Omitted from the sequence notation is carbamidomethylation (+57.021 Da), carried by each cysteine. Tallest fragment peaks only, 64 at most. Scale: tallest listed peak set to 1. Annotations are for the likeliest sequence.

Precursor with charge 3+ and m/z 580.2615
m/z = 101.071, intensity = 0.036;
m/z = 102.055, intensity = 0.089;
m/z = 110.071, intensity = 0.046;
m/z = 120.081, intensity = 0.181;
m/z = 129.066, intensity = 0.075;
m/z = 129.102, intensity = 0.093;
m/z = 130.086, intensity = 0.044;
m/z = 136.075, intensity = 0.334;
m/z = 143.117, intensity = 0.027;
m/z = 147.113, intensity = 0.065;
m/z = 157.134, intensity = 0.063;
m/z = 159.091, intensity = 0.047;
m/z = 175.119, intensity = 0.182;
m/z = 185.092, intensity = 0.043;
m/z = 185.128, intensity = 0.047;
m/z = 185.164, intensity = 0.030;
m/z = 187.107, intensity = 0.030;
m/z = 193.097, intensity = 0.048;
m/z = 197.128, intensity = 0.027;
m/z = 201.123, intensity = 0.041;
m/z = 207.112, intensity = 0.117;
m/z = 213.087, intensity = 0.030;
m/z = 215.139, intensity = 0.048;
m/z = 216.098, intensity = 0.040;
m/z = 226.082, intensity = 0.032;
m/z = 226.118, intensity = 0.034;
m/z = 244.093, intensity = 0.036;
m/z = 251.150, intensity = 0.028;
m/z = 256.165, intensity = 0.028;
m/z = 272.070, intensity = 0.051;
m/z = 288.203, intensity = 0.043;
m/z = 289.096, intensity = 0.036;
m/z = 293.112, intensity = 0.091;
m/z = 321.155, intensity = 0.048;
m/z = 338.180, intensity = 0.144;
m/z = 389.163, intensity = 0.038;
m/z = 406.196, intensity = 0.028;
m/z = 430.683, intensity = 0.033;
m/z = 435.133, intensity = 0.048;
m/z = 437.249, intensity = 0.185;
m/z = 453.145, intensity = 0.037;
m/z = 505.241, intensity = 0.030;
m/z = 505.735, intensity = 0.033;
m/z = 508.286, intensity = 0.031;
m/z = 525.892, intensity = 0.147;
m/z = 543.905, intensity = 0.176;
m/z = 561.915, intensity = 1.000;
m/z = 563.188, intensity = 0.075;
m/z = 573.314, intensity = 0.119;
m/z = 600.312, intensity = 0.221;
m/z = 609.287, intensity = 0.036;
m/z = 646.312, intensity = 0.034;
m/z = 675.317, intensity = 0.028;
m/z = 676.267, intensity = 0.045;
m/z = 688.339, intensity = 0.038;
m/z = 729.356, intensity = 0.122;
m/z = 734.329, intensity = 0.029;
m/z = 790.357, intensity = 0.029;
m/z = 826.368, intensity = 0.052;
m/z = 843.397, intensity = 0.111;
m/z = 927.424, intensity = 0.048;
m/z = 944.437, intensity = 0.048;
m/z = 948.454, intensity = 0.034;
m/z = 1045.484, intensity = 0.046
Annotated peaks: 175.119 (y1 +R); 338.180 (y2 +Y); 437.249 (y3 +V); 600.312 (y4 +Y); 729.356 (y5 +E); 843.397 (y6 +N); 944.437 (y7 +T); 1045.484 (y8 +T); 289.096 (b2 +QC); 321.155 (y2-17); 826.368 (y6-17); 927.424 (y7-17); 272.070 (b2-17); 435.133 (b3-17); 563.188 (b4-18); 676.267 (b5-18); 101.071 (a1); 406.196 (int YEL); 453.145 (int CYE); 102.055 (immonium E); 136.075 (immonium Y)
Suggested sequence: QCYELTTNEYVYR - high, 99%
PTMs: only the fixed ones; Elemental formula: C76H111N19O26S; Monoisotopic mass: 1737.7668 Da; Precursor error: -2.4 ppm; Cleavages seen: 9 of 12; Residues whose order the peaks leave open: Q1-C2, Y3-L5

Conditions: The analysed material came from Homo sapiens. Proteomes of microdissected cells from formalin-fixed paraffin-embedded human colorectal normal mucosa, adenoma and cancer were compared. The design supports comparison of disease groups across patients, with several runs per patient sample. Sample conditions: material: colorectal tissue, microdissected cells (FFPE); clinical group: cancer. Fragmentation mode: HCD.